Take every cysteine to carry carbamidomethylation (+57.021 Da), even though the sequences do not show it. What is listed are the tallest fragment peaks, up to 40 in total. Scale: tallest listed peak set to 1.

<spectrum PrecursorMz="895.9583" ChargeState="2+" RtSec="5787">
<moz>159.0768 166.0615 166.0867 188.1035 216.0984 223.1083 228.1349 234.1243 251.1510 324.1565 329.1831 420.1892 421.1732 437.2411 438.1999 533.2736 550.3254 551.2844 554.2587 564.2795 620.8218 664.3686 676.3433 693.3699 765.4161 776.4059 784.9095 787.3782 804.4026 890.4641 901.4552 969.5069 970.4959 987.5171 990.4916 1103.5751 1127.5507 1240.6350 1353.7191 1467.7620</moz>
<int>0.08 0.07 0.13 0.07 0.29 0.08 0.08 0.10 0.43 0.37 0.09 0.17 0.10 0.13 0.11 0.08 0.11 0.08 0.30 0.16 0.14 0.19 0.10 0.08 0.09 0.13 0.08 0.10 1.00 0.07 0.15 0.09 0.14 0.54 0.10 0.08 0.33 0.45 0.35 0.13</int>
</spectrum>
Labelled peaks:
166.0867	y1 +F
223.1083	y2 +G
324.1565	y3 +T
438.1999	y4 +N
551.2844	y5 +L
664.3686	y6 +I
890.4641	y8 +PE
987.5171	y9 +P
251.1510	b2 +LH
676.3433	b6
804.4026	b7 +Q
901.4552	b8 +P
1127.5507	b10 +PE
564.2795	b10++
1240.6350	b11 +I
620.8218	b11++
1353.7191	b12 +L
1467.7620	b13 +N
784.9095	b14++ +T
420.1892	y4-H2O
421.1732	y4-NH3
533.2736	y5-H2O
969.5069	y9-H2O
970.4959	y9-NH3
787.3782	b7-NH3
776.4059	a7
159.0768	int(TG)
188.1035	int(NT-CO)
216.0984	int(NT)
228.1349	int(LN)
329.1831	int(LNT)
437.2411	int(PPEI)
550.3254	int(PPEIL)
554.2587	int(PVDNQ)
Sequence: LHPVDNQPPEILNTGF
Confidence: near certain
Chemical formula: C81H123N21O25
Precursor mass error: +1.2 ppm
Share of listed intensity explained: 93%
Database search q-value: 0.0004
Taxon: Homo sapiens
Precursor neutral mass: 1789.902 Da
Residues the ladder does not order: L1-H2, P3-N6, P9-E10

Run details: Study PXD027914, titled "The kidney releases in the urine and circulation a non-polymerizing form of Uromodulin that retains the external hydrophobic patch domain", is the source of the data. Sampled organism(s): Homo sapiens. Recorded for this sample: method: Orbitrap Fusion Lumos, chymotrypsin digest, EThcD. Digested with chymotrypsin. Fragmentation = HCD.